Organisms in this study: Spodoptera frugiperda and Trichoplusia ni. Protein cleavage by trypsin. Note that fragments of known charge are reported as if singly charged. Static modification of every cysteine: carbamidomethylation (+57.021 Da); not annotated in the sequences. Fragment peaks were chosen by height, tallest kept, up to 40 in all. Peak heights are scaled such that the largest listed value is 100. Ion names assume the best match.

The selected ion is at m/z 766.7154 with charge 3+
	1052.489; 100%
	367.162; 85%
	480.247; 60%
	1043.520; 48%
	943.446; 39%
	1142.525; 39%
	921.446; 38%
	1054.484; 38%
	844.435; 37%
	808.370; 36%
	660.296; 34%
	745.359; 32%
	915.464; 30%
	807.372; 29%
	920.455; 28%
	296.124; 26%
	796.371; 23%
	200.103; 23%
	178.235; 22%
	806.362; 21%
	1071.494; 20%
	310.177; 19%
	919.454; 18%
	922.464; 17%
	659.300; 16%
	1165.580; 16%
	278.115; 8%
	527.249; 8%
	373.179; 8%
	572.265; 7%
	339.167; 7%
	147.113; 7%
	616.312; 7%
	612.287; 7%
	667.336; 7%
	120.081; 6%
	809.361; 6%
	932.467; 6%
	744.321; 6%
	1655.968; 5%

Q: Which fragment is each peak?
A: 147.113 [y1+], 310.177 [y2+], 796.371 [y6+], 943.446 [y7+], 1071.494 [y8+], 1142.525 [y9+], 616.312 [b5+], 745.359 [b6+], 373.179 [b6++], 844.435 [b7+], 915.464 [b8+], 1043.520 [b9+], 1054.484 [y8-NH3+], 527.249 [y8-H2O++], 120.081 [Imm-F]

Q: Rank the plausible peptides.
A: KEVMQEVAQLAQFDEELYK [99%]

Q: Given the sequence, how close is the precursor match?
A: The expected m/z is 766.7156, making the error -0.3 ppm.

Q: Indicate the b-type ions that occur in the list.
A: b5, b6, b7, b8 and b9.